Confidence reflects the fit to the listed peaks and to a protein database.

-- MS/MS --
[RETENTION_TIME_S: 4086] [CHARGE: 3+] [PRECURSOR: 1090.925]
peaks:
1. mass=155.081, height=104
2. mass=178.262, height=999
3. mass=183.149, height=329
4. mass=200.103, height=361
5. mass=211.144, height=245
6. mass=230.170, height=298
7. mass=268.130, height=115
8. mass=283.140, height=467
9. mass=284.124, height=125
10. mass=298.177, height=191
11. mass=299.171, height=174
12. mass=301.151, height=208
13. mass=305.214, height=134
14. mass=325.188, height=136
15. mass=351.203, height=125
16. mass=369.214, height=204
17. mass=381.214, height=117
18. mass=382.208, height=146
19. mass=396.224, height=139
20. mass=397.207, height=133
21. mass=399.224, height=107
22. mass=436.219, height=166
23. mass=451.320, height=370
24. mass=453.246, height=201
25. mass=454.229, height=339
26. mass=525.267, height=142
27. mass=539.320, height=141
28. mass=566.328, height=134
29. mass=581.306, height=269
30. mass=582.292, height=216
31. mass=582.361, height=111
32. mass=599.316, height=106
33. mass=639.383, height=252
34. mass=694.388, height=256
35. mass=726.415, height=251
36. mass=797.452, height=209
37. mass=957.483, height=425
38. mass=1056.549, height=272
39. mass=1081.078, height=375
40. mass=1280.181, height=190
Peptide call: QATLGAGLPISTPC(cam)TTVNK(tmtpro)VC(cam)ASGMK(tmtpro) (0.90)
Modified residues: carbamidomethylation on C14, a TMTpro tag on K19, carbamidomethylation on C21 and a TMTpro tag on K26
Molecular formula: C127[13C]14H242N34[15N]4O43S3
Theoretical neutral mass: 3269.7431 Da
Cleavages seen: 12 of 25
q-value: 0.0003
Source protein: Acetyl-CoA acetyltransferase, mitochondrial (Acat1, Q8QZT1)
Taxon: Mus musculus
Observed mass: 3269.753 Da
Order not fixed by the main ion series: Q1-A2, L4-G7, P9-T12, P13-K19
Explained peaks:
- 183.149: int. LP-CO
- 200.103: b2
- 211.144: int. LP
- 283.140: b3-H2O
- 284.124: b3-NH3
- 298.177: int. PIS
- 299.171: int. LGAG
- 301.151: b3
- 305.214: whole tag
- 396.224: b4-H2O
- 397.207: b4-NH3
- 399.224: int. PIST
- 451.320: y1
- 453.246: b5-H2O
- 454.229: b5-NH3
- 525.267: b6-NH3
- 581.306: b7-H2O
- 582.292: b7-NH3
- 582.361: y2
- 599.316: b7
- 639.383: y3
- 694.388: b8-H2O
- 726.415: y4
- 797.452: y5
- 957.483: y6
- 1056.549: y7
- 1081.078: y14 2+
- 1280.181: y18 2+

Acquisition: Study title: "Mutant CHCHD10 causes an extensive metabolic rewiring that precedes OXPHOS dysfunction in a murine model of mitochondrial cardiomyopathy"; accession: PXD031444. The sample originates from Mus musculus. Protein digestion was performed with trypsin. MS/MS on Orbitrap Fusion Lumos, fragmentation by HCD.